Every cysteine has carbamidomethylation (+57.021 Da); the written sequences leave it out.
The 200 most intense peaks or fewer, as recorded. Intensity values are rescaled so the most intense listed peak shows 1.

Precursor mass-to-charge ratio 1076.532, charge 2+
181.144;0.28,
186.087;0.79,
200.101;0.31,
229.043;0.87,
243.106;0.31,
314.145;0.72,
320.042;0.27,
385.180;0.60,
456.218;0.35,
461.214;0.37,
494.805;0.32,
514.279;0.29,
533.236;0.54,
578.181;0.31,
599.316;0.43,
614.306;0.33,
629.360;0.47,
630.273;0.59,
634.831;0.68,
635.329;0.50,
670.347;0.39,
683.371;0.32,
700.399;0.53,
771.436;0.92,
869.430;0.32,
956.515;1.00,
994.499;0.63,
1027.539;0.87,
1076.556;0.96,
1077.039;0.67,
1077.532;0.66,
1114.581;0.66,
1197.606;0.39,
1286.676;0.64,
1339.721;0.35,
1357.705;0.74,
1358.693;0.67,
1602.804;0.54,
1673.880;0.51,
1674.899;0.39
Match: KTVQTAAANAASTAASSAAQNAF
Chance of being right: 0.90
Mods: none | Molecular formula: C89H146N28O34 | Calculated mass: 2151.0556 Da | Bond coverage: 9 of 22 | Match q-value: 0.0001 | From protein: Secretory carrier-associated membrane protein 1 (SCAMP1, O15126) | Location: 311-333 | Precursor neutral mass: 2151.049 Da
Annotation:
m/z 186.087: int(AN)
m/z 200.101: int(AQ)
m/z 243.106: int(QN)
m/z 314.145: int(AQN)
m/z 385.180: int(AAQN)
m/z 461.214: y4-H2O
m/z 514.279: b11++
m/z 533.236: y5-NH3
m/z 599.316: b13-H2O++
m/z 629.360: b6
m/z 634.831: b14-H2O++
m/z 635.329: b14-H2O++ iso1
m/z 670.347: b15-H2O++
m/z 683.371: b7-NH3
m/z 700.399: b7
m/z 771.436: b8
m/z 956.515: b10
m/z 1114.581: b12
m/z 1286.676: b14
m/z 1357.705: b15
m/z 1602.804: b18

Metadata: The sample under study is from Homo sapiens. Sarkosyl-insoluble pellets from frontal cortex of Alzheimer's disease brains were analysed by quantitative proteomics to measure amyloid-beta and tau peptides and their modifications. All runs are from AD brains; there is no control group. Experimental condition: material: frontal cortex; clinical group: Alzheimer's disease. Proteins were cut into peptides with Lys-N. Instrument = Orbitrap Eclipse; fragmentation = HCD.